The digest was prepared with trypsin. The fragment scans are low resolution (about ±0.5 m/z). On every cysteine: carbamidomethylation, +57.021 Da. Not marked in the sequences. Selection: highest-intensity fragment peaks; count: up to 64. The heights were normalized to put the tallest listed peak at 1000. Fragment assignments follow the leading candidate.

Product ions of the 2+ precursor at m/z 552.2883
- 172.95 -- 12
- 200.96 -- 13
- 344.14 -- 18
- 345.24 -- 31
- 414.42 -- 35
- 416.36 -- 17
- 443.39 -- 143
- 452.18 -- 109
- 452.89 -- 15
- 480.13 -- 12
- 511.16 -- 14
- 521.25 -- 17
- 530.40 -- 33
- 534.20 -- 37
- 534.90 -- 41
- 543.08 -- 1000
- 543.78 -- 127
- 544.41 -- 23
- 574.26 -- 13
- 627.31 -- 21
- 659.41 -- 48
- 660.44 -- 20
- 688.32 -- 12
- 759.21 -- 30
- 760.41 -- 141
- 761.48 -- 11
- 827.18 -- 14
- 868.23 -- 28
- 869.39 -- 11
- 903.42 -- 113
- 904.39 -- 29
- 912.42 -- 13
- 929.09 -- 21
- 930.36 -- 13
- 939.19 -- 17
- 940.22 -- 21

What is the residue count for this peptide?
Residues: 10.

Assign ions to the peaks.
345.24 y3 | 530.40 y5 | 659.41 y6 | 760.41 y7 | 903.42 y8 | 452.18 y8++ | 759.21 b7 | 443.39 y8-H2O++ | 543.08 parent-H2O++ | 660.44 y6 iso1 | 761.48 y7 iso1 | 904.39 y8 iso1

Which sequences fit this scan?
SLE(me)TENAGLR
Certainty: 90%

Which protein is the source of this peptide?
Prelamin-A/C (LMNA, P02545), residues 51 to 60.

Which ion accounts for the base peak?
m/z 543.08, ion parent-H2O++, the whole peptide after loss of water.

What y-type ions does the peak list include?
y3, y5, y6, y7 and y8.